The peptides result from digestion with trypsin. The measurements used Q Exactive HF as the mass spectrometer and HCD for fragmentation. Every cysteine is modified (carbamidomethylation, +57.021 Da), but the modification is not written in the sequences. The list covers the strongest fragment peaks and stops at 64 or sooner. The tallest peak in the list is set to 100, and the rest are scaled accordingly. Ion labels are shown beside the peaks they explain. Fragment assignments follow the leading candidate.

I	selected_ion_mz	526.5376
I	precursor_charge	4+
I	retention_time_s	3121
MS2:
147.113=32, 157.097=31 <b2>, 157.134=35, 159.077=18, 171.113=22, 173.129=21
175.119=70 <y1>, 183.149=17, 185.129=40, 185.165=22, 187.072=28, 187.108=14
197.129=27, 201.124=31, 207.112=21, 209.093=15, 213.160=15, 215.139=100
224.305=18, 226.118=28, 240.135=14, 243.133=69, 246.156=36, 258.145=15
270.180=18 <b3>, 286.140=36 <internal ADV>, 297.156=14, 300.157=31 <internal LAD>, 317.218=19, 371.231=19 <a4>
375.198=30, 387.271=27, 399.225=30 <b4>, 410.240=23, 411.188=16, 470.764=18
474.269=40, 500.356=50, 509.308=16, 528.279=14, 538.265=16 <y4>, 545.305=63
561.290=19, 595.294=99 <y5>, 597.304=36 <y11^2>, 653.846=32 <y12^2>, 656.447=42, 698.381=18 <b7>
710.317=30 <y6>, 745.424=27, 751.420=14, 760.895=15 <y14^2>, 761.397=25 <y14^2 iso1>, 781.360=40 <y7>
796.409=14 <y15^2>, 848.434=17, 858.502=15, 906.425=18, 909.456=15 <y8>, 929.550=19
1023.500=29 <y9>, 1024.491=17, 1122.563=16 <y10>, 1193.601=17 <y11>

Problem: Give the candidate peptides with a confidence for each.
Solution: {"GVLELADVIAVNKADGPHER": "99%"}

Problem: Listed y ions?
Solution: y1, y4, y5, y6, y7, y8, y9, y10, y11, y12, y14 and y15.

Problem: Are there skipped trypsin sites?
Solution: Missed cleavage count: 1; located after K13.